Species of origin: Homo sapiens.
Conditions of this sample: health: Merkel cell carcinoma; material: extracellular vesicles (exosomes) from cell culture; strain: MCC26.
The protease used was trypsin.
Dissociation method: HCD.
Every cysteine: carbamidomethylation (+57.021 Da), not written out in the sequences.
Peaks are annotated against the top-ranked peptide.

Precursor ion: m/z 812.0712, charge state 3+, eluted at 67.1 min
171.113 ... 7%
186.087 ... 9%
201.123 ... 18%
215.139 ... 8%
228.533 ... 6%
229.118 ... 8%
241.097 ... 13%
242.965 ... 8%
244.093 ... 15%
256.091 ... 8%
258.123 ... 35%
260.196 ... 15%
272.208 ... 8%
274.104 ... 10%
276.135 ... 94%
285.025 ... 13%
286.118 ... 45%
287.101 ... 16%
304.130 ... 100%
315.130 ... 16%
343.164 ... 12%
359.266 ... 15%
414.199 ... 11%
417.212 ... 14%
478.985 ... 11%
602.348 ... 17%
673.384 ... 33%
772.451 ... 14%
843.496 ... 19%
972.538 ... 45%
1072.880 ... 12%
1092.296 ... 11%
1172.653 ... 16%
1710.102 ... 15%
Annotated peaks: 260.196 [y2 +LK], 359.266 [y3 +V], 602.348 [y5 +NE], 673.384 [y6 +A], 772.451 [y7 +V], 843.496 [y8 +A], 972.538 [y9 +E], 1172.653 [y11 +SI], 304.130 [b2 +(ac)-NF], 417.212 [b3 +L], 286.118 [b2-H2O], 287.101 [b2-NH3], 276.135 [a2], 171.113 [int AV], 186.087 [int AN], 201.123 [int SI], 215.139 [int LT], 229.118 [int DL], 244.093 [int QD], 256.091 [int DSA-H2O], 274.104 [int DSA], 315.130 [int ANE], 414.199 [int VANE]
Top hit: (ac)-NFLTQDSADLDSIEAVANEVLK
Chance of being right: 0.90
Also possible: none in contention
Explained intensity: 79%
Bond coverage: 10 of 21
Protein: Laminin subunit beta-1 (LAMB1, P07942)
Residues: 1509-1530
Protein's organism: Homo sapiens